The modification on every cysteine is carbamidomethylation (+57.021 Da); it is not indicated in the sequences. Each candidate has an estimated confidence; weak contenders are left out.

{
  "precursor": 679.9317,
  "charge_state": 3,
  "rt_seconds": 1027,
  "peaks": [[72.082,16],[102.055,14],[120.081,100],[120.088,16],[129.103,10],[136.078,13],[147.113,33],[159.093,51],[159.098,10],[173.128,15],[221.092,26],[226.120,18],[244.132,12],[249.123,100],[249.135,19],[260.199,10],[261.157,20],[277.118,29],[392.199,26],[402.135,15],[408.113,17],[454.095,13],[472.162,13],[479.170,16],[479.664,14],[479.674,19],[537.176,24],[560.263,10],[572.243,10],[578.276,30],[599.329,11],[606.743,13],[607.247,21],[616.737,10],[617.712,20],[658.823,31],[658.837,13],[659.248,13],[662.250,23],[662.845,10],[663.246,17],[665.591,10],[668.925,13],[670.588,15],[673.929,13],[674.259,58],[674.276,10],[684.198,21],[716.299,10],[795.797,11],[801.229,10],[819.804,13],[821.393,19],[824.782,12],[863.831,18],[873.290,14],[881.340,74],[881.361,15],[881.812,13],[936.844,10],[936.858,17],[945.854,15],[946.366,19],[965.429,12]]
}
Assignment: FEGNCAEQDGSGWWMNK + a sodium ion in place of a proton (+21.982 Da) (site open)
Confidence: 90%
Source protein: Fibrinogen gamma chain (FGG, P02679)
Position in protein: 348-364
Taxon: Homo sapiens
Neutral mass: 2036.773 Da
Explained peaks: 102.06 immonium E; 120.08 immonium F; 129.10 y1-H2O; 147.11 y1; 159.09 immonium W; 244.13 y2-NH3; 249.12 a2; 261.16 y2; 277.12 b2; 392.20 y3; 560.26 y4-H2O; 578.28 y4; 673.93 precursor-H2O 3+; 674.26 precursor-NH3 3+; 881.34 y15 2+; 936.86 y16-H2O 2+; 945.85 y16 2+; 965.43 y8

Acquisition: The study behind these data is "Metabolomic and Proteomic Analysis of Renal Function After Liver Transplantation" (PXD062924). In terms of species, the sample is from Homo sapiens. The sample: run type: pooled QC; method: iterative MS/MS, 8 µl injection, HSA/immunoglobulin depleted. Proteins were cut into peptides with trypsin. Fragmentation was done with CID.